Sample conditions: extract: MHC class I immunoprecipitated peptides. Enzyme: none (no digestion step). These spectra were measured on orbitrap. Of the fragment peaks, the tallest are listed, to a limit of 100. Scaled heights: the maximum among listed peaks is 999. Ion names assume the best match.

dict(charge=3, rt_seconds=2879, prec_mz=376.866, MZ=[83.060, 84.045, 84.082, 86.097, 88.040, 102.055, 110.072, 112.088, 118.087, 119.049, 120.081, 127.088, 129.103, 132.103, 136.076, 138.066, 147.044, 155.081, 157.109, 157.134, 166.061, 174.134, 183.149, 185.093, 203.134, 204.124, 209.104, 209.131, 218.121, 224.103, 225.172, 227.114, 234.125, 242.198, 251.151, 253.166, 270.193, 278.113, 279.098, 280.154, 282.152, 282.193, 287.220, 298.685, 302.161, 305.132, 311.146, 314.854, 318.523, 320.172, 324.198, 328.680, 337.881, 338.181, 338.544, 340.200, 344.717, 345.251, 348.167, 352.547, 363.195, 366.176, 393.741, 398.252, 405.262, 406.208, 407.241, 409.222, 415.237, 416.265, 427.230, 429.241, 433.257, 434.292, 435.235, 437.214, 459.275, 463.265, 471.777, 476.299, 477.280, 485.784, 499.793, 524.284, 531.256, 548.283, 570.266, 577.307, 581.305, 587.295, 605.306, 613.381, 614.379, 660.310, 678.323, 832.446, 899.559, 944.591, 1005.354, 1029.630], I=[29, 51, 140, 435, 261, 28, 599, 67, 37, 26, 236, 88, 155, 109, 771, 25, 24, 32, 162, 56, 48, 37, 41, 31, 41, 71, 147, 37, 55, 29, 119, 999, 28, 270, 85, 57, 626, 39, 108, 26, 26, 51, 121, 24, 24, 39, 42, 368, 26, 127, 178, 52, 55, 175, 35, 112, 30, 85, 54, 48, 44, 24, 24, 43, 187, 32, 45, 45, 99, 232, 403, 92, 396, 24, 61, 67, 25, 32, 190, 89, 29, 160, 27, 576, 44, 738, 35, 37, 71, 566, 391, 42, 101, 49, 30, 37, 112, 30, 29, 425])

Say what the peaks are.
227.114: y2 +HA; 340.200: y3 +I; 427.230: y4 +S; 524.284: y5 +P; 581.305: y6 +G; 270.193: b2 +RI; 433.257: b3 +Y; 548.283: b4 +D; 605.306: b5 +G; 209.104: y2-18; 409.222: y4-18; 282.152: y6-18(2+); 678.323: y7-18; 253.166: b2-17; 127.088: b2-17(2+); 531.256: b4-17; 587.295: b5-18; 242.198: a2; 405.262: a3; 577.307: a5; 155.081: int. GP; 185.093: int. PS; 251.151: int. IH; 279.098: int. YD; 320.172: int. SIH-18; 338.181: int. SIH; 435.235: int. PSIH; 86.097: imm(L/I); 88.040: imm(D); 110.072: imm(H); 112.088: imm(R-17); 136.076: imm(Y)

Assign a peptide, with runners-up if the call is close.
RIYDGPSIHA
Confidence: 0.99
Next best: none found

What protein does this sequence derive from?
Cubilin (CUBN, O60494), residues 1911 to 1920.